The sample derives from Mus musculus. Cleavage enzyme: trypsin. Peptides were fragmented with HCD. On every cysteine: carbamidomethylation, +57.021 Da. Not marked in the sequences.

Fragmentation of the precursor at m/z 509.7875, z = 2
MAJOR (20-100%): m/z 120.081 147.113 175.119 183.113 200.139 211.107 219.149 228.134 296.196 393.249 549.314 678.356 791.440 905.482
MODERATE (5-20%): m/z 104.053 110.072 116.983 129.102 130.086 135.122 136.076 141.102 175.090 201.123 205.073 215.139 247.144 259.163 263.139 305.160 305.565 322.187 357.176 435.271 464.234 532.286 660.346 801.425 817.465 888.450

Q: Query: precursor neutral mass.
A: 1017.560 Da, the result of (m/z minus 1.00728) times 2.

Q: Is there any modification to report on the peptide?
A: No, none.

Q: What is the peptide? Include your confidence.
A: INIENLFR (99%)

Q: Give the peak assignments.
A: 791.440 (y6), 228.134 (b2), 678.356 (y5), 905.482 (y7), 549.314 (y4), 120.081 (Imm-F), 200.139 (a2), 175.119 (y1), 211.107 (b2-17), 888.450 (y7-17), 322.187 (y2), 435.271 (y3), 357.176 (int NIE), 305.160 (y2-17), 532.286 (y4-17), 660.346 (y5-18)

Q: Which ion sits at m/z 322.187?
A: m/z 322.187 is assigned as y2, that is, the last 2 residues (FR), charge 1+.

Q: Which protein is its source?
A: Protein S100-A8 (S100a8, P27005), residues 49 to 56.